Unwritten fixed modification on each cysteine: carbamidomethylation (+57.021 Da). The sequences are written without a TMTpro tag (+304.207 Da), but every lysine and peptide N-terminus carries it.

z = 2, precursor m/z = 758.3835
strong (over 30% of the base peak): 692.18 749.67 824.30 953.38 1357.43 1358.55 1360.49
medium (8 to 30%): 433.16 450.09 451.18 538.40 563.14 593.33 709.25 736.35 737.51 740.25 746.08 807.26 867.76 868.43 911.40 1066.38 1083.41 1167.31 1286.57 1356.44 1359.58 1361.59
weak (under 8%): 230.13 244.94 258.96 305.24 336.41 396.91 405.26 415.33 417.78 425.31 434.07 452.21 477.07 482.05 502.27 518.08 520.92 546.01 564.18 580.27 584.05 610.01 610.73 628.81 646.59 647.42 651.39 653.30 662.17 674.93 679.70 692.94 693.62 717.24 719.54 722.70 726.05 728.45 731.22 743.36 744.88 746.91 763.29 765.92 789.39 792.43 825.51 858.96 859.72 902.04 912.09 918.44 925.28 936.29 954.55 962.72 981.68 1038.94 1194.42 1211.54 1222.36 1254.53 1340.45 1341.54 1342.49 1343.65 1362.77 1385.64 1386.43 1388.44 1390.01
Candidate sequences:
1) QFEDEITSSR	very high
Formula: C58[13C]7H103N15[15N]2O24; Calculated mass: 1514.7537 Da; Precursor error: -0.9 ppm; Intensity explained: 35%; From protein: Xin actin-binding repeat-containing protein 2 (XIRP2, A4UGR9); Protein positions: 86-95; Species: Homo sapiens; Measured neutral mass: 1514.752 Da
Peak identities: 692.18: y6, 824.30: b4, 749.67: parent-H2O(2+), 953.38: b5, 1083.41: y9, 433.16: b1, 563.14: y5 or b2-NH3, 807.26: y7 or b4-NH3, 709.25: b3, 1066.38: b6, 450.09: y4, 1254.53: b8, 1341.54: b9, 580.27: b2, 954.55: b5 iso1, 434.07: b1 iso1, 1342.49: b9 iso1

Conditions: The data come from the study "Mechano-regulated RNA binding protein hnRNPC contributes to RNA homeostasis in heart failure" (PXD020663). The sample is from Homo sapiens. Cleavage enzyme: trypsin. Which instrument and fragmentation? Orbitrap Fusion Lumos and CID. Fragment masses are of low resolution, good to about 0.5 m/z.